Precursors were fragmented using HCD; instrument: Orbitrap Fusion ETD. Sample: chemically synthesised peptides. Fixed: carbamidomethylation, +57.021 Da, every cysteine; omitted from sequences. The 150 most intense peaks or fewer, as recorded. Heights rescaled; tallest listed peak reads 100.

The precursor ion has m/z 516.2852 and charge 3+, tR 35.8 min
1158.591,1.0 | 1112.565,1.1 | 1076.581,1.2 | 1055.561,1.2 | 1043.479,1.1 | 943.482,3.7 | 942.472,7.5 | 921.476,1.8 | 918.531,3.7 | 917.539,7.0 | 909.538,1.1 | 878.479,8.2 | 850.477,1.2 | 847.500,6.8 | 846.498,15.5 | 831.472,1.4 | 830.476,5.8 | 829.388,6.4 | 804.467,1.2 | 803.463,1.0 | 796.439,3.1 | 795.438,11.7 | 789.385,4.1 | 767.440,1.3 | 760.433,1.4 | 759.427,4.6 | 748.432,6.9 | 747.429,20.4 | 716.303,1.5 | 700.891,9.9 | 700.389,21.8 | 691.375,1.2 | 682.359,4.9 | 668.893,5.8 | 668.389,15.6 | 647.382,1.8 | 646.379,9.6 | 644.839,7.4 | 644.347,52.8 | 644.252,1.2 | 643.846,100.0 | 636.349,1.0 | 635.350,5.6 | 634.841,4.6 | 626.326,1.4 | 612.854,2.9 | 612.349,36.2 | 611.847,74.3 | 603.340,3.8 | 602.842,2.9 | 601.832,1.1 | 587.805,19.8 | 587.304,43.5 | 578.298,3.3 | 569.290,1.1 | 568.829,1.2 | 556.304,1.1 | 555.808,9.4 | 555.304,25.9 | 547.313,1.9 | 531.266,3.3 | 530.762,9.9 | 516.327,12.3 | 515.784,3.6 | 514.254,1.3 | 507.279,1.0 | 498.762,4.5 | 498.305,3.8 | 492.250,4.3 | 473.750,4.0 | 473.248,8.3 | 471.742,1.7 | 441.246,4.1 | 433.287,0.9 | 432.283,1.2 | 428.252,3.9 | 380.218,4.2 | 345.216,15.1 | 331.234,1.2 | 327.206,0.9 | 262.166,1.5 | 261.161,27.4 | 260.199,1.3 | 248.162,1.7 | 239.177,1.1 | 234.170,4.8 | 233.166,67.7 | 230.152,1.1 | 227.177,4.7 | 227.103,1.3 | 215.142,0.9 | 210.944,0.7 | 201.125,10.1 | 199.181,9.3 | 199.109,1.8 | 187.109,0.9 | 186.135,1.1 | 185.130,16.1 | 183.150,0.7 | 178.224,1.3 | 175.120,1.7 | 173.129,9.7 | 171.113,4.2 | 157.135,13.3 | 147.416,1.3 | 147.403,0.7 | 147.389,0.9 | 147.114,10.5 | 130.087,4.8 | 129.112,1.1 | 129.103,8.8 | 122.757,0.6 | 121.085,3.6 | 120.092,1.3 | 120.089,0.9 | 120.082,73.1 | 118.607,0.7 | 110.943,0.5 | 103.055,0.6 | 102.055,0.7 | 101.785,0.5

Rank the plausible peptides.
  FLILDRPAEM[Oxidation]PTK (prob. 0.99)

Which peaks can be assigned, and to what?
- 102.055: E immonium
- 120.082: F immonium
- 121.085: F immonium isotope
- 129.103: y1-H2O+
- 129.112: R immonium
- 130.087: y1-NH3+
- 147.114: y1+
- 171.113: int(PT-CO)
- 199.109: int(PT)
- 199.181: int(LI-CO)
- 227.177: int(LI)
- 230.152: y2-H2O+
- 233.166: a2+
- 234.170: a2+ isotope
- 248.162: y2+
- 261.161: b2+
- 262.166: b2+ isotope
- 327.206: y3-H2O+
- 345.216: y3+
- 428.252: y4-CH4SO+
- 441.246: y8-CH4SO++
- 473.248: y8++
- 473.750: y8++ isotope
- 492.250: y4+
- 498.305: int(ILDR)
- 498.762: y9-CH4SO++
- 530.762: y9++
- 531.266: y9++ isotope
- 555.304: y10-CH4SO++
- 555.808: y10-CH4SO++ isotope
- 556.304: y10-CH4SO++ 2nd isotope
- 578.298: y10-H2O++
- 587.304: y10++
- 587.805: y10++ isotope
- 611.847: y11-CH4SO++
- 612.349: y11-CH4SO++ isotope
- 612.854: y11-CH4SO++ 2nd isotope
- 634.841: y11-H2O++
- 635.350: y11-H2O++ isotope
- 643.846: y11++
- 644.347: y11++ isotope
- 644.839: y11++ 2nd isotope
- 668.389: y12-CH4SO++
- 668.893: y12-CH4SO++ isotope
- 700.389: y12++
- 700.891: y12++ isotope
- 789.385: y7+

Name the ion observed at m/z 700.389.
At m/z 700.389 the ion is y12++, which denotes the last 12 residues (LILDRPAEMPTK), charge 2+.

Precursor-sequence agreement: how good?
Referenced to the computed m/z of 516.2814, the error is +7.3 ppm.